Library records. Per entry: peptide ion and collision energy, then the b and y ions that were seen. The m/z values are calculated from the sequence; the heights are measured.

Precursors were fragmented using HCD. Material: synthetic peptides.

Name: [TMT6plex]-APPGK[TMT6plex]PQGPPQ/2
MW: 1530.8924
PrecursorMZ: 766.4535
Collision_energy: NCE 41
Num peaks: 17
147.076 110 y1
244.129 430 y2
301.207 999 b1
341.182 599 y3
398.203 200 y4
398.260 140 b2
455.300 300 b5++
552.334 60 b4
567.855 240 b7++
596.366 180 b8++
616.353 150 y10++
623.315 460 y6
909.592 100 b5
980.573 100 y7
1037.594 170 y8
1134.647 200 y9
1231.700 380 y10

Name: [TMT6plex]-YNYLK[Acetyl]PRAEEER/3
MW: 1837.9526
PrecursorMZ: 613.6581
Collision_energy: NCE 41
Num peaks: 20
175.119 999 y1
304.162 460 y2
393.234 210 b1
433.204 130 y3
443.723 60 y7++
507.276 589 b2
528.775 30 y8++
562.247 50 y4
585.317 40 y9++
603.845 40 b7++
633.284 180 y5
666.849 30 y10++
670.340 440 b3
703.885 80 b9++
723.870 90 y11++
768.406 60 b10++
783.424 210 b4
832.928 80 b11++
886.438 30 y7
953.529 70 b5

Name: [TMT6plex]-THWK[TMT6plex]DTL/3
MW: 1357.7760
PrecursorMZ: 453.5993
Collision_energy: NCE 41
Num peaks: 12
132.102 70 y1
233.150 50 y2
234.642 160 b2++
327.682 100 b3++
331.218 629 b1
468.277 999 b2
506.311 60 b4++
514.790 20 y6++
563.824 110 b5++
654.356 40 b3
705.434 110 y4
891.514 40 y5

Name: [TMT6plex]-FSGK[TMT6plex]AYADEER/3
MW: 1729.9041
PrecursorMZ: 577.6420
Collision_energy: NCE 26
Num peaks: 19
175.119 340 y1
304.162 999 y2
377.239 50 b1
433.204 480 y3
439.779 40 b4++
464.271 20 b2
475.297 70 b5++
521.292 10 b3
548.231 20 y4
556.829 100 b6++
592.347 110 b7++
619.268 20 y5
634.328 40 y9++
649.861 929 b8++
677.844 90 y10++
714.382 929 b9++
778.904 310 b10++
782.332 10 y6
853.369 10 y7

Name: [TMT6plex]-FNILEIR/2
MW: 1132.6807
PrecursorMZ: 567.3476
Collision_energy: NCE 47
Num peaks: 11
175.119 979 y1
288.203 979 y2
377.239 280 b1
417.246 50 y3
491.282 999 b2
530.330 50 y4
604.366 519 b3
643.414 30 y5
717.450 200 b4
757.457 60 y6
846.492 90 b5

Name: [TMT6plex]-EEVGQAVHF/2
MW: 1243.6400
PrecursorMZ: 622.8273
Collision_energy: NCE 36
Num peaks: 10
303.145 430 y2
359.213 40 b1
402.214 20 y3
488.255 130 b2
540.288 40 b8++
587.324 200 b3
644.345 130 b4
772.404 629 b5
843.441 999 b6
942.509 490 b7

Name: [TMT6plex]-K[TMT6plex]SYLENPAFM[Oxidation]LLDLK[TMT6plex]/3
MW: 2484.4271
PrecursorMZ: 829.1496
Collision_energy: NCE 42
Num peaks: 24
294.218 20 b1++
337.734 80 b2++
376.276 390 y1
419.265 270 b3++
475.807 200 b4++
489.360 639 y2
540.329 500 b5++
587.428 100 b1
597.350 999 b6++
598.352 80 y8++
604.387 310 y3
645.877 200 b7++
646.878 20 y9++
674.460 50 b2
681.395 280 b8++
717.471 200 y4
754.929 40 b9++
830.555 110 y5
837.523 70 b3
950.608 70 b4
1079.650 80 b5
1193.693 140 b6
1195.696 20 y8
1361.783 10 b8

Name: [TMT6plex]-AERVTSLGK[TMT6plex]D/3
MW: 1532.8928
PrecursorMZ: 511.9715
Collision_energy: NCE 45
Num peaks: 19
134.045 40 y1
293.679 440 b3++
301.207 320 b1
393.737 30 b5++
430.250 420 b2
437.253 70 b6++
491.303 190 y2
493.795 40 b7++
522.306 90 b8++
548.324 999 y3
552.832 80 y8++
586.351 130 b3
661.408 290 y4
748.440 250 y5
849.488 150 y6
873.499 40 b6
948.556 70 y7
986.583 30 b7
1043.605 70 b8

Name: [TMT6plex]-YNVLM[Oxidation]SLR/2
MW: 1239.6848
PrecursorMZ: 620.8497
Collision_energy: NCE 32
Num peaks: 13
175.119 928 y1
288.203 143 y2
375.235 166 y3
393.234 357 b1
507.276 333 b2
606.345 904 b3
635.354 95 y5
719.429 999 b4
734.423 119 y6
848.466 309 y7
866.464 333 b5
953.496 380 b6
1066.580 262 b7

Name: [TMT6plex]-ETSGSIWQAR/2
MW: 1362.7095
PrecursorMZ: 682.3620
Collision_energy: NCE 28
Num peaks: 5
175.119 999 y1
359.213 999 b1
691.346 500 b5
804.430 999 b6
1005.511 500 y9

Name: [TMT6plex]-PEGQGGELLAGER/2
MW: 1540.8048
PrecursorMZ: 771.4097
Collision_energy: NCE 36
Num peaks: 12
175.119 999 y1
304.162 70 y2
327.223 30 b1
361.183 160 y3
432.220 240 y4
456.266 480 b2
513.287 200 b3
545.304 150 y5
641.346 290 b4
658.388 360 y6
698.367 150 b5
755.389 290 b6

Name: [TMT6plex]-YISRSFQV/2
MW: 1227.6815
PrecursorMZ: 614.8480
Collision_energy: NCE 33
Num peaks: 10
246.145 214 y2
375.229 428 b4++
393.234 500 b1
418.745 285 b5++
492.279 143 b6++
506.318 285 b2
556.309 999 b7++
593.350 214 b3
723.378 214 y6
836.462 428 y7

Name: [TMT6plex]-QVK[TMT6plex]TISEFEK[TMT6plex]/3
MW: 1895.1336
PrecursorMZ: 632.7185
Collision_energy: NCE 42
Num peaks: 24
120.081 110 F immonium
358.229 999 b1
376.276 739 y1
407.781 350 b3++
457.297 360 b2
458.305 609 b4++
505.318 270 y2
514.847 210 b5++
558.363 220 b6++
622.884 290 b7++
652.387 360 y3
696.419 90 b8++
720.429 80 y8++
760.940 90 b9++
769.963 160 y9++
781.429 140 y4
814.555 60 b3
868.461 390 y5
915.603 50 b4
981.545 100 y6
1028.687 30 b5
1082.593 140 y7
1115.719 20 b6
1244.761 30 b7